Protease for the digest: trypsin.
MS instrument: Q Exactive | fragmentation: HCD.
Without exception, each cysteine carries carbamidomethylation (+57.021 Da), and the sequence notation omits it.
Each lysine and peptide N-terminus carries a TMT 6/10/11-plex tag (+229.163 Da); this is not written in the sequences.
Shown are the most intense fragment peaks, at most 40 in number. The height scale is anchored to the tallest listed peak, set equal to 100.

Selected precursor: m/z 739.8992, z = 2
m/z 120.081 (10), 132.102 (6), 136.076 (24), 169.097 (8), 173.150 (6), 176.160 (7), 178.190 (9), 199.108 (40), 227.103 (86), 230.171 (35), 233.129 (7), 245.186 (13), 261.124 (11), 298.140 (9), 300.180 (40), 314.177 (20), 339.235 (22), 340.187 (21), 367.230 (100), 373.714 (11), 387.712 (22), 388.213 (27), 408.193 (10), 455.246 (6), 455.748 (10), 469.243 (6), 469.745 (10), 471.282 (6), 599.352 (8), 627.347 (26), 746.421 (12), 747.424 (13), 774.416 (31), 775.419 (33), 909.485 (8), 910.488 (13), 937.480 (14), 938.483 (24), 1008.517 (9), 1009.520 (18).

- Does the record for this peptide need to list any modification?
  No, nothing to report.

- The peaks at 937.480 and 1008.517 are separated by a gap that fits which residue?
  Subtraction gives 71.037, which matches the residue mass of alanine (A) (71.037).

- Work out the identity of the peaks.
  {"y1": 132.102, "y2": 245.186, "y4": 471.282, "b1": 367.230, "b3": 627.347, "b4": 774.416, "b5": 937.480, "b5²⁺": 469.243, "b6": 1008.517, "a1": 339.235, "a3": 599.352, "a4": 746.421, "a5": 909.485, "internal APE": 298.140, "internal PEL": 340.187, "internal PYF": 408.193, "Imm-F": 120.081, "Imm-Y": 136.076, "whole tag": 230.171}

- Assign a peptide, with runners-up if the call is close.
    HPYFYAPELL, probability 0.99

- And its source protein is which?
  Albumin (ALB, P02768), residues 170 to 179 (shared; other genes: 1).

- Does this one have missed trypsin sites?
  Zero missed sites.

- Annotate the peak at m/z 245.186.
  The peak at m/z 245.186 is y2: the last 2 residues (LL), charge 1+.